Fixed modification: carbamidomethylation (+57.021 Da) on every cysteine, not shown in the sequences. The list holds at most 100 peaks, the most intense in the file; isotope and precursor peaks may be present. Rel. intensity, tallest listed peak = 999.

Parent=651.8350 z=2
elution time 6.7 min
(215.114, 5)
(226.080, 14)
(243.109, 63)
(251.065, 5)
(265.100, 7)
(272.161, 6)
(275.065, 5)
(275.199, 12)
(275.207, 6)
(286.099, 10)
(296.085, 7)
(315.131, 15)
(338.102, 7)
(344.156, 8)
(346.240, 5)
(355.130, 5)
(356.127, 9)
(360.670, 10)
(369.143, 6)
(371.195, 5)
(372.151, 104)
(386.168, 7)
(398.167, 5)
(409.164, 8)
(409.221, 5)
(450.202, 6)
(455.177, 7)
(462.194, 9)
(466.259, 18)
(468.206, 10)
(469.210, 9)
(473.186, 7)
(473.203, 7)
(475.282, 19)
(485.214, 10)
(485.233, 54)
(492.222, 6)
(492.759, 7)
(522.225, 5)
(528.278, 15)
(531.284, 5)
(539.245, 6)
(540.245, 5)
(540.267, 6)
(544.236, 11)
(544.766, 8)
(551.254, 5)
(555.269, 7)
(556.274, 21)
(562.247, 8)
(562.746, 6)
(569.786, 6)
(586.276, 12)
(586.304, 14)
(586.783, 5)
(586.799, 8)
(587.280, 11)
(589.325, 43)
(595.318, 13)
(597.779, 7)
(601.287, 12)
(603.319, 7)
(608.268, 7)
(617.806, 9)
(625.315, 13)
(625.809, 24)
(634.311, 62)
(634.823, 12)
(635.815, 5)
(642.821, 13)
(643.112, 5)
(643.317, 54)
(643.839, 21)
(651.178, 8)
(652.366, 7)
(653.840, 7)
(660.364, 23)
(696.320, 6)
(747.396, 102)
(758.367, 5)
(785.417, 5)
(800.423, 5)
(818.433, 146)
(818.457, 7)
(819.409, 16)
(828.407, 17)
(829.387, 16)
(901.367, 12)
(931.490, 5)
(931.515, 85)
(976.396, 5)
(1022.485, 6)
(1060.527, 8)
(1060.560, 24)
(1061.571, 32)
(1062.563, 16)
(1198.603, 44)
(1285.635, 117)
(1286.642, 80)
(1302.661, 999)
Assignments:
* 275.207 = y2
* 346.240 = y3
* 475.282 = y4
* 589.325 = y5
* 660.364 = y6
* 747.396 = y7
* 818.433 = y8
* 931.515 = y9
* 466.259 = y9++
* 1060.560 = y10
* 243.109 = b2
* 372.151 = b3
* 485.233 = b4
* 556.274 = b5
* 800.423 = y8-H2O
* 586.304 = y11-NH3++
* 226.080 = b2-NH3
* 355.130 = b3-NH3
* 468.206 = b4-NH3
* 539.245 = b5-NH3
* 696.320 = b7-H2O
* 569.786 = b11-H2O++
* 215.114 = a2
* 344.156 = a3
* 528.278 = a5
* 642.821 = p-H2O++
* 643.317 = p-NH3++
* 1302.661 = p
* 272.161 = int LAS
* 315.131 = int ANE
* 386.168 = int ANEA
Assignment: NQELASANEAKK 99%
Precursor error: -1.6 ppm | Explained intensity: 68% | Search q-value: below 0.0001 | From protein: Uncharacterized protein (Amuc_1229, B2URG9) | Protein positions: 84-95 | Neutral mass: 1301.655 Da

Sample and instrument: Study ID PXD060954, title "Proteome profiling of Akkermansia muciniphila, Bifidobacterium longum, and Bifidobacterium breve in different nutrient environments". Sample from Akkermansia muciniphila ATCC BAA-835. The sample: strain: ATCC BAA-835; treatment: monoculture; medium: BHI base medium; material: cell pellet; time: 24 h. The digest was prepared with trypsin. The instrument in this experiment was timsTOF Pro.